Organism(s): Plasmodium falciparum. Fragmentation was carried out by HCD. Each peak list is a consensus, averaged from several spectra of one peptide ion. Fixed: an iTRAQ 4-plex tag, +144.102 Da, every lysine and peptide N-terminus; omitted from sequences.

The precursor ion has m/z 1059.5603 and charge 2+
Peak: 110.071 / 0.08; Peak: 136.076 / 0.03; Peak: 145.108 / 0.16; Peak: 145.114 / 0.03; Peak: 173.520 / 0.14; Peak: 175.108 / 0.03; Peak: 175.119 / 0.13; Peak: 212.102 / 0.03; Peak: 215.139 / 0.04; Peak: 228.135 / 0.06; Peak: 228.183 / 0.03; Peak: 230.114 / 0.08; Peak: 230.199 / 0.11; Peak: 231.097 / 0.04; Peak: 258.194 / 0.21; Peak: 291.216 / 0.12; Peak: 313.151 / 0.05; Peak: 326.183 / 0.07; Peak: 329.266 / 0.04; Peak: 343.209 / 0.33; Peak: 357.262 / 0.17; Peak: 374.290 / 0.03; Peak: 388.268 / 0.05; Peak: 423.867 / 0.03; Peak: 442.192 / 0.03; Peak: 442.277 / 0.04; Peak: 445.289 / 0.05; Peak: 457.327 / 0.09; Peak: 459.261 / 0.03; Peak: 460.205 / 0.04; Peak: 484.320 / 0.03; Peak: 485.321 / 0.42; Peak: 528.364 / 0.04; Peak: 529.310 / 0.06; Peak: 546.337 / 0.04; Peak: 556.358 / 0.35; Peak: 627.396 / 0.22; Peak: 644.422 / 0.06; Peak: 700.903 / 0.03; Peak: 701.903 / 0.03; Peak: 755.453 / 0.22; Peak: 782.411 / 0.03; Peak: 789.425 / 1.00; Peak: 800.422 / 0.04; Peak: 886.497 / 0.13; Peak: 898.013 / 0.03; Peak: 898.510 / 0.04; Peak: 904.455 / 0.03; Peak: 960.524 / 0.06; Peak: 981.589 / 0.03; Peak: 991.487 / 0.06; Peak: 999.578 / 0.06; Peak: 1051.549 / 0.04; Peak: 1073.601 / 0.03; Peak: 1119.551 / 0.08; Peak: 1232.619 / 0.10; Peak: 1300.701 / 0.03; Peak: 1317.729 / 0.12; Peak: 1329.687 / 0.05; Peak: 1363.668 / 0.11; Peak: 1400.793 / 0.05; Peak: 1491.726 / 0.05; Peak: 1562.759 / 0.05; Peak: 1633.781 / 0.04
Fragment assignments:
ion	m/z
y1 +R	175.12
y3 +PA	343.21
y4 +V	442.28
y5 +S	529.31
y7 +PY	789.43
y8 +D	904.46
y9 +S	991.49
y10 +Q	1119.55
y11 +L	1232.62
y12 +M	1363.67
y13 +Q	1491.73
y14 +A	1562.76
b1 +L	258.19
b2 +V	357.26
b3 +Q	485.32
b4 +A	556.36
b5 +A	627.40
b6 +Q	755.45
b7 +M	886.50
b8 +L	999.58
b11 +QSD	1329.69
y3-NH3	326.18
a1	230.20
a2	329.27
a3	457.33
a4	528.36
internal VQ	228.14
Y immonium	136.08
intact tag	145.11
Best hit: LVQAAQMLQSDPYSVPAR
Match probability: 99%
Modifications: only the fixed ones | Explained intensity: 73% | Order taken from the database: P12-Y13, P16-A17